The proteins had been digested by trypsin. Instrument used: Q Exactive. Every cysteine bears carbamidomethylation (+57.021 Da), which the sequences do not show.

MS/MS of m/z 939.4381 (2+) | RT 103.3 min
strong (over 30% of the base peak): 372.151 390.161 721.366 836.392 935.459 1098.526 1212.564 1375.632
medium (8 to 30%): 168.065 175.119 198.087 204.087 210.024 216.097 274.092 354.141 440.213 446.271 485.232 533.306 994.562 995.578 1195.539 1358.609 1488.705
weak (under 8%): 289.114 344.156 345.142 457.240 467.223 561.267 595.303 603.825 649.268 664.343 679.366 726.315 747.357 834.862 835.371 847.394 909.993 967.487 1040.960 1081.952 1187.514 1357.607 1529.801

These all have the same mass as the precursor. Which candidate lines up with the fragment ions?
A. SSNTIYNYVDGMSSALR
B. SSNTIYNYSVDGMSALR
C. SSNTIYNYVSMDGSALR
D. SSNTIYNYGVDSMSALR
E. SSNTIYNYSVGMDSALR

Answer: A

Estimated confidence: almost certain, 99%
Identified fragments:
m/z 175.119: y1+
m/z 198.087: NT-H2O internal
m/z 216.097: NT internal
m/z 289.114: b3+
m/z 372.151: b4-H2O+
m/z 390.161: b4+
m/z 446.271: y4+
m/z 485.232: b5-H2O+
m/z 533.306: y5+
m/z 664.343: y6+
m/z 721.366: y7+
m/z 836.392: y8+
m/z 935.459: y9+
m/z 1098.526: y10+
m/z 1195.539: y11-NH3+
m/z 1212.564: y11+
m/z 1357.607: y12-H2O+
m/z 1358.609: y12-NH3+
m/z 1375.632: y12+
m/z 1488.705: y13+